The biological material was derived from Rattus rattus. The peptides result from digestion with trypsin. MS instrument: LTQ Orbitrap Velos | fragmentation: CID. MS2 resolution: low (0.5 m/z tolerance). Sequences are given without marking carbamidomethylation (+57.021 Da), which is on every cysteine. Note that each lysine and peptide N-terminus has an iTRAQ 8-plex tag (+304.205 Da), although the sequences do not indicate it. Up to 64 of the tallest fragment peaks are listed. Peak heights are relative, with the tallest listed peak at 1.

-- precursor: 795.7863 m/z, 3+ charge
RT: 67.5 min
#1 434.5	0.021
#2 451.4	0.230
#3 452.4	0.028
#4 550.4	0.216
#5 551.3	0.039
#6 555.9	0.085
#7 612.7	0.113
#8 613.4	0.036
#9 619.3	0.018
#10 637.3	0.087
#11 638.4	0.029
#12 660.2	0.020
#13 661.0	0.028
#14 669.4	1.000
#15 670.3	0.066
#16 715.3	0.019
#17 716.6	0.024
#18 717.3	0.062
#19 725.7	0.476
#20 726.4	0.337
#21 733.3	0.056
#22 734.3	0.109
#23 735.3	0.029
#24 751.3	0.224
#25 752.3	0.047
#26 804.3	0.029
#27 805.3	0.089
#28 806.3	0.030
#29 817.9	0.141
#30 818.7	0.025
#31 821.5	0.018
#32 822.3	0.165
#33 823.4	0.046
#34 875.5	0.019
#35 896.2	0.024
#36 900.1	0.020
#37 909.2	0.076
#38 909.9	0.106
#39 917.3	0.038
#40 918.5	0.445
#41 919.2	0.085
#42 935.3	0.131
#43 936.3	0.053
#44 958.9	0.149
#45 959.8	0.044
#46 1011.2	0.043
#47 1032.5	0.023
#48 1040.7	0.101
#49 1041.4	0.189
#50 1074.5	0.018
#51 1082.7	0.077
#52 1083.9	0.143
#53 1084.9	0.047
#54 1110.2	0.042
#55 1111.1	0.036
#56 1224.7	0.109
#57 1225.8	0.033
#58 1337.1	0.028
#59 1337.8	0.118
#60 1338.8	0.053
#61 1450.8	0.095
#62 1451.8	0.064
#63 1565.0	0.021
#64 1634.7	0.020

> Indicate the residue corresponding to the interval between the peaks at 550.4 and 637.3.
The gap equals 86.9 and corresponds to serine (S), which has a residue mass of 87.0.

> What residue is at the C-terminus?
K (lysine).

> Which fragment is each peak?
451.4 y1, 550.4 y2, 637.3 y3, 751.3 y4, 822.3 y5, 935.3 y6, 555.9 b7++, 1224.7 b8, 612.7 b8++, 1337.8 b9, 669.4 b9++, 1450.8 b10, 725.7 b10++, 1634.7 b12, 817.9 b12++, 918.5 b14++, 734.3 y4-NH3, 958.9 b15-H2O++, 909.9 b14-H2O++ or b14-NH3++, 452.4 y1 isotope, 551.3 y2 isotope, 735.3 y4-NH3 isotope, 752.3 y4 isotope, 823.4 y5 isotope, 936.3 y6 isotope, 1225.8 b8 isotope, 1338.8 b9 isotope, 1451.8 b10 isotope

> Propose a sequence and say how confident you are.
ESFLDDVNLILANSVK
Confidence: 99%